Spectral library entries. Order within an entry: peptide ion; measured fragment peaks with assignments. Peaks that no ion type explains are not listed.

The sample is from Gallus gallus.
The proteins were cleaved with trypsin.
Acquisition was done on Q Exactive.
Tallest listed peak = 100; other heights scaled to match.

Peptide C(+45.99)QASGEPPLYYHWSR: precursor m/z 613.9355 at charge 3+
(102.055, 17.35) [imm E] (110.072, 28.34) [imm H] (122.009, 26.86) [a1] (136.076, 32.95) [imm Y] (157.110, 12.56) [y1-H2O] (159.093, 35.38) [imm W] (175.119, 30.03) [y1] (278.063, 29.44) [b2] (561.280, 40.75) [y8++] (585.293, 11.92) [y4]
(609.807, 100.00) [y9++] (748.349, 14.77) [y5] (911.422, 21.74) [y6] (1024.495, 14.92) [y7] (1121.554, 32.11) [y8] (1218.604, 23.72) [y9]
P(correct): 0.99

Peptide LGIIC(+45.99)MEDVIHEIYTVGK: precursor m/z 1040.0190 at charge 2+
(110.072, 10.28) [imm H] (129.101, 20.25) [y1-H2O] (136.076, 8.68) [imm Y] (147.113, 15.37) [y1] (171.113, 15.99) [b2] (204.134, 67.14) [y2] (263.090, 10.02) [internal IC(+45.99)] (284.197, 100.00) [b3] (303.203, 27.05) [y3] (369.283, 20.79) [a4]
(380.193, 12.63) [internal IHE] (397.280, 12.15) [b4] (404.249, 26.90) [y4] (433.191, 21.31) [internal GIIC(+45.99)] (525.113, 8.36) [internal C(+45.99)MED] (567.314, 29.93) [y5] (680.395, 17.35) [y6] (700.328, 7.64) [b12++] (767.386, 7.26) [y13++] (809.436, 19.80) [y7]
(841.882, 18.91) [y14++] (898.423, 23.84) [y15++] (921.385, 9.78) [b8] (946.499, 41.94) [y8] (1020.459, 9.31) [b9] (1059.582, 23.21) [y9] (1158.655, 12.49) [y10] (1270.606, 8.09) [b11] (1273.679, 20.67) [y11] (1399.643, 19.95) [b12]
(1402.718, 25.15) [y12] (1512.728, 13.26) [b13] (1533.760, 22.77) [y13] (1675.782, 8.76) [b14] (1682.757, 43.87) [y14] (1795.843, 8.98) [y15]
P(correct): 0.99

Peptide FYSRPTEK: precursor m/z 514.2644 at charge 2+
(102.055, 12.86) [imm E] (112.088, 4.18) [imm R-NH3] (120.081, 100.00) [imm F] (136.076, 67.35) [imm Y] (258.142, 14.39) [y2-H2O] (276.154, 5.16) [y2] (283.145, 38.87) [a2] (311.145, 8.69) [b2] (440.731, 7.81) [y7++] (474.260, 5.81) [y4]
(554.273, 5.33) [b4] (699.379, 8.87) [y6-H2O] (717.389, 50.98) [y6] (734.348, 5.00) [b6-H2O] (752.362, 8.00) [b6] (880.450, 35.69) [y7]
P(correct): 0.95

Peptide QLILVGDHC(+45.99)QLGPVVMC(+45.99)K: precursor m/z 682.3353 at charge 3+
(101.070, 36.62) [a1] (104.051, 48.39) [imm M] (110.072, 77.88) [imm H] (130.087, 36.87) [y1-NH3] (147.113, 70.31) [y1] (214.154, 100.00) [a2] (224.138, 47.39) [b2-H2O] (242.149, 64.16) [b2] (270.181, 26.66) [internal LVG] (296.110, 70.80) [y2]
(338.207, 34.57) [b3-NH3] (355.234, 16.71) [b3] (427.150, 56.49) [y3] (526.218, 28.88) [y4] (568.271, 28.71) [b10-H2O++] (701.850, 18.87) [b13-H2O++] (739.804, 17.24) [y13++] (779.360, 57.42) [y7] (789.339, 39.28) [y14++] (845.880, 34.59) [y15++]
(892.449, 36.38) [y8] (902.421, 35.38) [y16++] (1169.494, 18.64) [y10]
P(correct): 0.99

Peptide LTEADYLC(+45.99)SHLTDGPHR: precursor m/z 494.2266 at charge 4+
(102.056, 17.20) [imm E] (110.072, 36.33) [imm H] (136.076, 100.00) [imm Y] (155.081, 17.26) [internal GP] (175.119, 32.45) [y1] (203.103, 39.79) [internal TE-CO] (213.087, 10.02) [internal TE-H2O] (215.139, 25.29) [b2] (231.098, 25.98) [internal TE] (233.629, 11.47) [y4++]
(249.160, 10.05) [internal YL-CO] (277.155, 4.51) [internal YL] (279.098, 12.76) [internal DY] (350.135, 10.38) [internal ADY] (356.085, 6.71) [internal C(+45.99)SH-H2O] (374.096, 13.67) [internal C(+45.99)SH] (409.231, 5.94) [y3] (449.223, 5.17) [y4-NH3] (466.252, 89.50) [y4] (466.739, 18.05) [y8++]
(487.180, 7.88) [internal LC(+45.99)SH] (510.254, 14.60) [y9++] (575.746, 8.00) [y10-H2O++] (581.279, 14.44) [y5] (584.753, 36.67) [y10++] (641.295, 29.96) [y11++] (682.327, 55.76) [y6] (722.828, 16.26) [y12++] (777.395, 4.55) [y7-H2O] (780.340, 13.05) [y13++]
(795.411, 49.46) [y7] (815.853, 17.14) [y14++] (932.468, 17.58) [y8] (1019.505, 13.64) [y9] (1168.497, 20.72) [y10]
P(correct): 0.99